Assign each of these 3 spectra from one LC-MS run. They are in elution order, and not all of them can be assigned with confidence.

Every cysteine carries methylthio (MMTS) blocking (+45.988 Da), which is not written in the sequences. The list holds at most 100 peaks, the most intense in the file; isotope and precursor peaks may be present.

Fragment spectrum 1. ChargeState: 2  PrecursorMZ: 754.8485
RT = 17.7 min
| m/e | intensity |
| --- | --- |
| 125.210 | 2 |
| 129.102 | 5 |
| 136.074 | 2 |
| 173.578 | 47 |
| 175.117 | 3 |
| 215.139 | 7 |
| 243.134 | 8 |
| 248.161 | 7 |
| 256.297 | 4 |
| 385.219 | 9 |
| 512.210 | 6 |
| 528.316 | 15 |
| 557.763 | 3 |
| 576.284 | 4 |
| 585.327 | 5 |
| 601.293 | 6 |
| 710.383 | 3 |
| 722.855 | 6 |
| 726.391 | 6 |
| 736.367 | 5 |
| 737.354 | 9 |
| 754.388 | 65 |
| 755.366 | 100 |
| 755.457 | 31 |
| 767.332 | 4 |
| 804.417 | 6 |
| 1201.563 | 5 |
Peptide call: unassigned

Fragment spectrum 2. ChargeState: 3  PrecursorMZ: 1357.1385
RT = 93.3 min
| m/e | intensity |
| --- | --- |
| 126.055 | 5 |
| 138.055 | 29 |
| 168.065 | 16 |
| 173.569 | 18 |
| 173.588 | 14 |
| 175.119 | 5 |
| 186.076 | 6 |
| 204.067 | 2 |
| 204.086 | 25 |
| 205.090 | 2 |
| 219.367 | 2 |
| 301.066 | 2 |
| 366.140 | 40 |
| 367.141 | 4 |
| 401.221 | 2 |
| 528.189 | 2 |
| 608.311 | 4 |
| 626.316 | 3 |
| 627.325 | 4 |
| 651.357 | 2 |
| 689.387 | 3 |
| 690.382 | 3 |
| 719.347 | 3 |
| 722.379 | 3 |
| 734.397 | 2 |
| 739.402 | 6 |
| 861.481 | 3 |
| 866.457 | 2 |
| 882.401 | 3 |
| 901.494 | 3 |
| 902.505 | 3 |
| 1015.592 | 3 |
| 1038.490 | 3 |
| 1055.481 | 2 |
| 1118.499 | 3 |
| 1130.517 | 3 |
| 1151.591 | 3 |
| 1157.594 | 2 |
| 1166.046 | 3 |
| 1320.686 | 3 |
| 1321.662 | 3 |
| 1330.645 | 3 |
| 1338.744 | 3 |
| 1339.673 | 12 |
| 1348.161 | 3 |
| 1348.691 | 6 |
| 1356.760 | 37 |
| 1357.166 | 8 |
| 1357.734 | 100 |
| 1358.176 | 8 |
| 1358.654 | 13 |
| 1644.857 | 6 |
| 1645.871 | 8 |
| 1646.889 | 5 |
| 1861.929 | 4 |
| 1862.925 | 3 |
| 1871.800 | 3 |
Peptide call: no confident match

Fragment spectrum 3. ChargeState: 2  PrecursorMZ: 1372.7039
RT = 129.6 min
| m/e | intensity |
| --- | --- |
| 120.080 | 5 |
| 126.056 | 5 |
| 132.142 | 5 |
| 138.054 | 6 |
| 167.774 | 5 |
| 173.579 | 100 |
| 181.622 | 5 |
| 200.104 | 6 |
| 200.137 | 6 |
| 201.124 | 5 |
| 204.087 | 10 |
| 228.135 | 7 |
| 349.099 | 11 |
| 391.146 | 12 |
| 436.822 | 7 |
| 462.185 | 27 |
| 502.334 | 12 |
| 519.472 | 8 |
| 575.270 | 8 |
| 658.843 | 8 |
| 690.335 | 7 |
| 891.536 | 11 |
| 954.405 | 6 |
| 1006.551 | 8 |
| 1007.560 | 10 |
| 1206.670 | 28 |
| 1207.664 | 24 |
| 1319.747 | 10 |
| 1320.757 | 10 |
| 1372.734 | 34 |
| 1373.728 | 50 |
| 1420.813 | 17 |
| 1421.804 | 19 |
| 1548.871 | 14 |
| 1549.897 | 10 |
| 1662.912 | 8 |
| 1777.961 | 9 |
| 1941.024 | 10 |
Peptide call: ICQAIETYDLQTLSLDFLELLTR, probability 0.90
Monoisotopic mass: 2743.3812 Da
Stretches of unproven order: I1-Q3, E6-L10, S14-L15, F17-E19, L20-R23
Assigned peaks: 502.334 is y4+; 891.536 is y7+; 1006.551 is y8+; 1206.670 is y10+; 1319.747 is y11+; 1420.813 is y12+; 1548.871 is y13+; 391.146 is b3+; 462.185 is b4+; 575.270 is b5+; 349.099 is internal CQA; 120.080 is immonium F; 1207.664 is y10+ 13C; 1320.757 is y11+ 13C; 1421.804 is y12+ 13C

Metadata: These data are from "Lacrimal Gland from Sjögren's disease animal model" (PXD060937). Material from Mus musculus was analysed. Recorded for this sample: material: lacrimal gland; strain: NOR/LtJ (NOD-derived); health: Sjögren's disease model (dry eye); time: 38 weeks of age; extract: urea lysate, S-Trap tryptic digest. Proteolytic enzyme: trypsin. Note that the data were acquired on Orbitrap Fusion ETD with HCD fragmentation.